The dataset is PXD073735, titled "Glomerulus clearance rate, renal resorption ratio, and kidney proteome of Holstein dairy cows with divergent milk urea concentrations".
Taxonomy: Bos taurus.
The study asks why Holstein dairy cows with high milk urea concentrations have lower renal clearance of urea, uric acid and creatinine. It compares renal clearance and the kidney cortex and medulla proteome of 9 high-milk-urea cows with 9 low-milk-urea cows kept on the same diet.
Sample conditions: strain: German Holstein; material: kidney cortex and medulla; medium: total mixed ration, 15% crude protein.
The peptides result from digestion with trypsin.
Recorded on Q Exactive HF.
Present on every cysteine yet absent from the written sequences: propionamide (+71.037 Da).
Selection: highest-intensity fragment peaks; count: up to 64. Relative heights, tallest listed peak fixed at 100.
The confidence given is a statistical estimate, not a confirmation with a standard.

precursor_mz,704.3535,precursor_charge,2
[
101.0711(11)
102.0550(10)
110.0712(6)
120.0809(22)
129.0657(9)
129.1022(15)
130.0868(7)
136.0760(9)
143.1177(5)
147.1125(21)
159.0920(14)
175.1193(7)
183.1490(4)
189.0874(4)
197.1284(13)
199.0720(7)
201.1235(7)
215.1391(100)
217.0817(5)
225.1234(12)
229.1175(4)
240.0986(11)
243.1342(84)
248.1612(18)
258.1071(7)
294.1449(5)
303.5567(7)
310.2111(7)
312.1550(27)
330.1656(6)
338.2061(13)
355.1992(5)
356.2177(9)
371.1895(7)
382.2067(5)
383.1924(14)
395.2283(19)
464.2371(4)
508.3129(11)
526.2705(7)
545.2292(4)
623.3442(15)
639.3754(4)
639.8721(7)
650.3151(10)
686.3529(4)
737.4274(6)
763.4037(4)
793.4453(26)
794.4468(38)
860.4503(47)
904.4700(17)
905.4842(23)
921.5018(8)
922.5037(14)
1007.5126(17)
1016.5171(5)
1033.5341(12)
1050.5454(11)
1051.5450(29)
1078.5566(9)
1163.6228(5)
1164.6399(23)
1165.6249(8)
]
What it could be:
  ESLAFPLWESTK	90%
Molecular formula: C66H98N14O20; Mass error: -11.2 ppm; Explained intensity: 30%; Source protein: Dmx like 1 (DMXL1, A0A3Q1NC20); Position in protein: 1178-1189; Neutral mass: 1406.692 Da; Residues whose order the peaks leave open: E1-S2, E9-S10
Explained peaks: 102.0550 -> a1, 120.0809 -> immonium F, 129.1022 -> y1-H2O, 130.0868 -> y1-NH3, 147.1125 -> y1, 159.0920 -> immonium W, 189.0874 -> a2, 199.0720 -> b2-H2O, 217.0817 -> b2, 248.1612 -> y2, 312.1550 -> b3-H2O, 330.1656 -> b3, 382.2067 -> y6++, 383.1924 -> b4-H2O, 464.2371 -> y4, 650.3151 -> y5, 763.4037 -> y6, 860.4503 -> y7, 1007.5126 -> y8, 1078.5566 -> y9